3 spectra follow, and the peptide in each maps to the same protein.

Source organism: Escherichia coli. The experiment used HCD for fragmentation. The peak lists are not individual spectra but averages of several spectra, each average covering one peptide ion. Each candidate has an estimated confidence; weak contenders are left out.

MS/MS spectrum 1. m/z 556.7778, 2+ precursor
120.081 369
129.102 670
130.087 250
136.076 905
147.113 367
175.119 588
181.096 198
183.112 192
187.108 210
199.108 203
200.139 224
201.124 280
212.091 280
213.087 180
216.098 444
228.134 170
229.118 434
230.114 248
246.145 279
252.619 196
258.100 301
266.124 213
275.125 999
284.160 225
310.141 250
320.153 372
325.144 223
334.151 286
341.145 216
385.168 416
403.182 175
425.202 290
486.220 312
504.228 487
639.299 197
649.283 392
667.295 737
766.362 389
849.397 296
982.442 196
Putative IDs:
1) HHQTYVTNL (99%)
Interpreted peaks: 246.145 y2, 275.125 b2, 403.182 b3, 504.228 b4, 252.619 b4++, 667.295 b5, 334.151 b5++, 766.362 b6, 228.134 y2-H2O, 229.118 y2-NH3, 385.168 b3-H2O, 486.220 b4-H2O, 649.283 b5-H2O, 325.144 b5-H2O++, 849.397 b7-H2O, 425.202 b7-H2O++, 639.299 a5, 183.112 int VT-H2O, 201.124 int VT, 216.098 int TN, 230.114 int QT, 266.124 int HQ, 136.076 immonium Y

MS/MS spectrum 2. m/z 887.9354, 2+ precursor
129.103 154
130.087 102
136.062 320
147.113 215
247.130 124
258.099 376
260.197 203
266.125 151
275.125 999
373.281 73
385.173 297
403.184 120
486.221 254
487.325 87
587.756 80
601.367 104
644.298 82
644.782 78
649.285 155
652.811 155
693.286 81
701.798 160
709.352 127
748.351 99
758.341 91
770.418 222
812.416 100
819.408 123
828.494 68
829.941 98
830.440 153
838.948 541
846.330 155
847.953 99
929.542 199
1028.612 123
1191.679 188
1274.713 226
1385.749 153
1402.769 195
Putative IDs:
1) HHQT(+79.97)YVTNLNNLIK (99%)
Interpreted peaks: 147.113 y1, 260.197 y2, 373.281 y3, 487.325 y4, 601.367 y5, 828.494 y7, 929.542 y8, 1028.612 y9, 1191.679 y10, 819.408 y13++, 275.125 b2, 403.184 b3, 846.330 b6, 587.756 b9++, 644.782 b10++, 701.798 b11++, 758.341 b12++, 129.103 y1-H2O, 130.087 y1-NH3, 1274.713 y11-H3PO4, 1402.769 y12-H3PO4, 770.418 y13-H3PO4++, 385.173 b3-H2O, 486.221 b4-H3PO4, 649.285 b5-H3PO4, 748.351 b6-H3PO4, 652.811 b11-H3PO4++, 693.286 b11-NH3++, 709.352 b12-H3PO4++, 247.130 a2, 838.948 p-H3PO4++, 266.125 int HQ

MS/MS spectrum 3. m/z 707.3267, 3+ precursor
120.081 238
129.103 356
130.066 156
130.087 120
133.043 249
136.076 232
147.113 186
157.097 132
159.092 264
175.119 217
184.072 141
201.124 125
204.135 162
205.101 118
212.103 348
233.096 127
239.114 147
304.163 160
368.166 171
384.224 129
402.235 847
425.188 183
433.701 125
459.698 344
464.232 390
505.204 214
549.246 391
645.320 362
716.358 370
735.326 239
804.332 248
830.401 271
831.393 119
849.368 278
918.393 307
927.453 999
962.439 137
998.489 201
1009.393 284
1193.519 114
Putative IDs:
1) HTFYWNC(+57.02)LAPNAGGEPTGK (99%)
Interpreted peaks: 147.113 y1, 204.135 y2, 402.235 y4, 645.320 y7, 716.358 y8, 830.401 y9, 927.453 y10, 464.232 y10++, 998.489 y11, 239.114 b2, 549.246 b4, 735.326 b5, 368.166 b5++, 849.368 b6, 425.188 b6++, 1009.393 b7, 505.204 b7++, 1193.519 b9, 129.103 y1-H2O, 130.087 y1-NH3, 384.224 y4-H2O, 212.103 int PN, 120.081 immonium F, 133.043 immonium C(cam), 136.076 immonium Y, 159.092 immonium W, 831.393 y9 M+1

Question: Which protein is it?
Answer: Superoxide dismutase [Fe] (sodB, P0AGD3).

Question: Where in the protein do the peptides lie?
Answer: HHQTYVTNL (31-39), HHQTYVTNLNNLIK (31-44), HTFYWNCLAPNAGGEPTGK (74-92).

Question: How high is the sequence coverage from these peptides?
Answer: Coverage by residue: 33 of 193 (17%).